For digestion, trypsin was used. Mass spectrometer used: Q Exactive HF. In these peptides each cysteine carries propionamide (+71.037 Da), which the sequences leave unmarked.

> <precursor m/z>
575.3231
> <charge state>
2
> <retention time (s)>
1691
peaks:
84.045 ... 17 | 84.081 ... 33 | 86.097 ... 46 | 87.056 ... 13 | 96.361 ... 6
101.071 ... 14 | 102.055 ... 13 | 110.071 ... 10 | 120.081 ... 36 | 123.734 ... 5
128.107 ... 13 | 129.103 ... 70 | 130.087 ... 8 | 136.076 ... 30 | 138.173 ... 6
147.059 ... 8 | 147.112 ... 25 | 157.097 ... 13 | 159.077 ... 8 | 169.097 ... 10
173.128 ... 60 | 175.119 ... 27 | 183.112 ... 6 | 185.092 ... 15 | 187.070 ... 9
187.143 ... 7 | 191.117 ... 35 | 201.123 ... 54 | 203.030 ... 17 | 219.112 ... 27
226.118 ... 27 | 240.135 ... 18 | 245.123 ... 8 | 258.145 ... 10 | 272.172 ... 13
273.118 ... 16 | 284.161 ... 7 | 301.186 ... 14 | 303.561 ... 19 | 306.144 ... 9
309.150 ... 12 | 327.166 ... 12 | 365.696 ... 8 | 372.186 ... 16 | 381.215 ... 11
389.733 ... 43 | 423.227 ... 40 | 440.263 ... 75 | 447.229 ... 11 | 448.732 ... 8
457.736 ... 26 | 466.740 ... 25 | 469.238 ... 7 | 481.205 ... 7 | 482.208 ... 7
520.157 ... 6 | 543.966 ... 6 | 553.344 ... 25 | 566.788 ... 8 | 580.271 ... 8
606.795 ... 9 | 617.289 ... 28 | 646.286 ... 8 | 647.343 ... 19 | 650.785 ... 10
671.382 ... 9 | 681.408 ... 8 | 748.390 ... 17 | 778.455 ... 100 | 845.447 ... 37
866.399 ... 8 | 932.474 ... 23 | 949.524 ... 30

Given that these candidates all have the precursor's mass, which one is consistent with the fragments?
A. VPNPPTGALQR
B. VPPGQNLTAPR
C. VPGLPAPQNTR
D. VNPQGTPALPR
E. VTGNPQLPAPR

Option: E; peptide: VTGNPQLPAPR. Matched b and y ions per candidate: 1 for A, 3 for B, 1 for C, 3 for D and 12 for E.

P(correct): 99%
Peaks accounted for:
| m/z | ion |
|---|---|
| 175.119 | y1 |
| 272.172 | y2 |
| 440.263 | y4 |
| 553.344 | y5 |
| 681.408 | y6 |
| 778.455 | y7 |
| 389.733 | y7^2+ |
| 949.524 | y9 |
| 201.123 | b2 |
| 258.145 | b3 |
| 372.186 | b4 |
| 469.238 | b5 |
| 381.215 | y7-17^2+ |
| 183.112 | b2-18 |
| 240.135 | b3-18 |
| 580.271 | b6-17 |
| 173.128 | a2 |
| 159.077 | int TG |
| 169.097 | int PA |
| 226.118 | int PQ |
| 273.118 | int TGN |
| 84.045 | immonium Q-17 |
| 86.097 | immonium L/I |
| 87.056 | immonium N |
| 101.071 | immonium Q |
Apparently also in the isolation window: AFSPTTVNTGR (2+, m/z 575.80): b2 219.112, b3 306.144, y4 447.229, y6 647.343, y8 845.447, y9 932.474